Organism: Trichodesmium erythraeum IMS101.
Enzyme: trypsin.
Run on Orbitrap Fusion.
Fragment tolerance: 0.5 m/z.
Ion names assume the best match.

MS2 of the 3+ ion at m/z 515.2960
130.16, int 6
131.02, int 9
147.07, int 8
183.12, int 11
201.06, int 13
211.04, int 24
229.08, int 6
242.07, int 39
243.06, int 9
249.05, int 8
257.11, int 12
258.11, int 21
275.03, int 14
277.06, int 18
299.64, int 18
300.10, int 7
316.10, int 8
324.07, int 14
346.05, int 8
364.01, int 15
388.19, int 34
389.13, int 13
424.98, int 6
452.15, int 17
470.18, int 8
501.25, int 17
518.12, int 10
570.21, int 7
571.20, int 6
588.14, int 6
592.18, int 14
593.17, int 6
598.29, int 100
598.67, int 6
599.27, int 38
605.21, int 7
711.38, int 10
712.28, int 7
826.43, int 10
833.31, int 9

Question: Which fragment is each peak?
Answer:
598.29 → y5
242.07 → b2
388.19 → y3
258.11 → y2-NH3
299.64 → y5++
501.25 → y4
275.03 → y2
257.11 → y2-H2O
826.43 → y7
711.38 → y6
518.12 → b4
833.31 → b7
147.07 → y1
470.18 → y8++
605.21 → b5
588.14 → b5-NH3

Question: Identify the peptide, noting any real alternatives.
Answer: LQFESLDLPLLQK
Conf.: 99%

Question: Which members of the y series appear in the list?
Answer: y1, y2, y3, y4, y5, y6, y7 and y8.